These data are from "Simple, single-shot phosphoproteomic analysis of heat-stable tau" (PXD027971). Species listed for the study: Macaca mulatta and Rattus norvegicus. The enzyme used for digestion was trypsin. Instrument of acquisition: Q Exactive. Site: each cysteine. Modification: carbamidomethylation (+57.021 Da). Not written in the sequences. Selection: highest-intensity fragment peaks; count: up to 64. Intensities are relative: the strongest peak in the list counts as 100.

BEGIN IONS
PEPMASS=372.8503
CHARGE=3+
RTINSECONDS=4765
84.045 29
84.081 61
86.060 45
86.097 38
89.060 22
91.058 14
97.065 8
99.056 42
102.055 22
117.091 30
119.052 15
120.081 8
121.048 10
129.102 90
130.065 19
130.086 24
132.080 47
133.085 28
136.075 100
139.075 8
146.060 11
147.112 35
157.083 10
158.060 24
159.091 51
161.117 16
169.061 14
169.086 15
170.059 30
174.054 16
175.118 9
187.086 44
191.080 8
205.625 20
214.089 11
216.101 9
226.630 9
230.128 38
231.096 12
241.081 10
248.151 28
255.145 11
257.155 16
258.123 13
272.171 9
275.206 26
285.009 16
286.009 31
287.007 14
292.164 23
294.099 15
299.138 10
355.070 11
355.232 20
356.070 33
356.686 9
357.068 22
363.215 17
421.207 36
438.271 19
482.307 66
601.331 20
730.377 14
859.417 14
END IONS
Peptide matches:
- AWEEYYKK (0.99)
Modifications: none
Calculated monoisotopic mass: 1115.5288 Da
Explained intensity: 39%
Precursor neutral mass: 1115.529 Da
Peak labels:
mz,ion
84.045,Imm-E-H2O
84.081,Imm-K-NH3
102.055,Imm-E
129.102,y1-H2O
130.086,y1-NH3
136.075,Imm-Y
147.112,y1
159.091,Imm-W
230.128,a2
258.123,b2
275.206,y2
356.686,y5-H2O++
421.207,y6-H2O++
438.271,y3
601.331,y4
730.377,y5
859.417,y6